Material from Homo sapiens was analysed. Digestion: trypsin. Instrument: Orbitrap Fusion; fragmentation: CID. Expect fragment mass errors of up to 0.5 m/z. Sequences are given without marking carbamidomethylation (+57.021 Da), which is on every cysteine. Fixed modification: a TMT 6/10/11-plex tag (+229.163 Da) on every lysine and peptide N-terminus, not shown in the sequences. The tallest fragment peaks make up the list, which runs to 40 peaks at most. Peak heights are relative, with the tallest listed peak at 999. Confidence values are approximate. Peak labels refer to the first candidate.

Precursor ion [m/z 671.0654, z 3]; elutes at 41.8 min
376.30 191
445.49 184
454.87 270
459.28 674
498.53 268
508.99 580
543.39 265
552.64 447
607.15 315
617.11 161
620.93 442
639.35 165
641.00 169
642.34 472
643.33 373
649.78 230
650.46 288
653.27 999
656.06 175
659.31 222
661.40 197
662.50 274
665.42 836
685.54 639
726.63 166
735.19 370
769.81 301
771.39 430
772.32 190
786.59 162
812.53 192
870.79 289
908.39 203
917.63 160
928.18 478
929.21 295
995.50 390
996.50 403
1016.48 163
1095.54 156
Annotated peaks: y8++ (454.87) | b6++ (459.28) | y9++ (498.53) | b7++ (508.99) | y5+ (543.39) | b8++ (552.64) | b9++ (620.93) | a4+ (639.35) | y6+ (642.34) | b4-NH3+ (650.46) | precursor-H2O+++ (665.42) | b10++ (685.54) | b11++ (735.19) | y7+ (771.39) | y7+ isotope (772.32) | b14++ (870.79) | y8+ (908.39) | b6+ (917.63) | y9+ (995.50) | b7+ (1016.48)
Candidate peptides:
* ARPILHVSHEVSIAPR (probable, 90%)
Chemical formula: C87[13C]4H152N27[15N]O23; Precursor mass error: +2.7 ppm; Share of listed intensity explained: 57%; Cleavages seen: 7 of 15; Organism: Homo sapiens; Measured neutral mass: 2010.174 Da; Stretches of unproven order: A1-H6, S12-A14, P15-R16